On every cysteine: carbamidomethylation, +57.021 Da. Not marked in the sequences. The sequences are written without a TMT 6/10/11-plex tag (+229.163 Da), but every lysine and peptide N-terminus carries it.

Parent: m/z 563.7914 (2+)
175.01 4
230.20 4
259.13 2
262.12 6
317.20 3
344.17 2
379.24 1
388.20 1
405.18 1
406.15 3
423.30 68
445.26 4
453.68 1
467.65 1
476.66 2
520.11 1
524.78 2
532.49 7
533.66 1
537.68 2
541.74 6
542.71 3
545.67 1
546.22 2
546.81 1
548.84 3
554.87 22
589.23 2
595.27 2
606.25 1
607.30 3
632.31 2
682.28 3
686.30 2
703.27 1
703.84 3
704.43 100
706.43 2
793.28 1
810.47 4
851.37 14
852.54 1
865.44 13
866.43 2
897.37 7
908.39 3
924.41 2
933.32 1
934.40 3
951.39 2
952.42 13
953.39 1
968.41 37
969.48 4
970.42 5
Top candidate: SQSGDFTR
Est. probability: 0.99
Alternatives: none close
PTMs: only the fixed ones
Elemental formula: C44[13C]4H76N13[15N]O17
Calculated monoisotopic mass: 1125.5617 Da
Backbone bonds with an ion: 6 of 7
Protein: Galactofuranose-binding protein YtfQ (ytfQ, P39325)
Protein positions: 186-193
Precursor neutral mass: 1125.568 Da
Fragment matches:
* 175.01 = y1
* 259.13 = y2-17
* 317.20 = b1
* 423.30 = y3
* 445.26 = b2
* 532.49 = b3
* 533.66 = b3+i
* 554.87 = precursor-18^2
* 682.28 = y6
* 704.43 = b5
* 810.47 = y7
* 851.37 = b6
* 852.54 = b6+i
* 934.40 = b7-18
* 952.42 = b7
* 953.39 = b7+i

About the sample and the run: Sample species: Escherichia coli. Recorded for this sample: strain: DH5-alpha; material: cell lysate digest; medium: LB broth. Digestion protease: trypsin. Fragmentation was carried out by CID, with Orbitrap Fusion as the instrument. Fragment m/z values are accurate only to about 0.5.